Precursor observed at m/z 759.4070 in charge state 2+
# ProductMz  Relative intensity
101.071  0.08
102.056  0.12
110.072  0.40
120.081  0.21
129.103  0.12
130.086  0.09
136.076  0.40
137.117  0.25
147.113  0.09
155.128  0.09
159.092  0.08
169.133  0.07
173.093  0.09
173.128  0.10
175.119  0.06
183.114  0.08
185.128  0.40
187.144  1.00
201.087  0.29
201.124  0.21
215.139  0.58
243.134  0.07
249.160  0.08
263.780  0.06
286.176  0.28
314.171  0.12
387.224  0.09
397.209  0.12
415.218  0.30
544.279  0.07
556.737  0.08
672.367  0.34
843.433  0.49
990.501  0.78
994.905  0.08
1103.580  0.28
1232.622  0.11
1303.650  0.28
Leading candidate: TIAEIFGNPNYLR(+10)
Estimated probability: 99%
Formula: C63[13C]6H106N14[15N]4O20
Precursor error: +5.3 ppm
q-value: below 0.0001
Peak annotations:
m/z 185.13: y1
m/z 672.37: y5
m/z 843.43: y7
m/z 990.50: y8
m/z 1103.58: y9
m/z 1232.62: y10
m/z 1303.65: y11
m/z 215.14: b2
m/z 286.18: b3
m/z 415.22: b4
m/z 397.21: b4-H2O
m/z 187.14: a2
m/z 387.22: a4
m/z 173.09: int AE-CO
m/z 201.09: int AE
m/z 243.13: int EI
m/z 314.17: int IAE
m/z 102.06: Imm-E
m/z 120.08: Imm-F
m/z 136.08: Imm-Y

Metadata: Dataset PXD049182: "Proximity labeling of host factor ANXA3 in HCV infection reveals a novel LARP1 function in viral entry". The study looks for host proteins near annexin A3 (ANXA3) in hepatitis C virus-infected hepatoma cells, using BioID2 proximity labeling with SILAC quantification. ANXA3-BioID2 or BioID2-only cells, HCV-infected or uninfected, were biotin-labeled. Sample conditions: organism: Homo sapiens; hepatitis C virus; strain: Huh7.5; material: cell lysate streptavidin pull-down; extract: biotinylated proteins, streptavidin enrichment, in-gel trypsin digest. enzyme=trypsin. Instrument and fragmentation method: Q Exactive, HCD.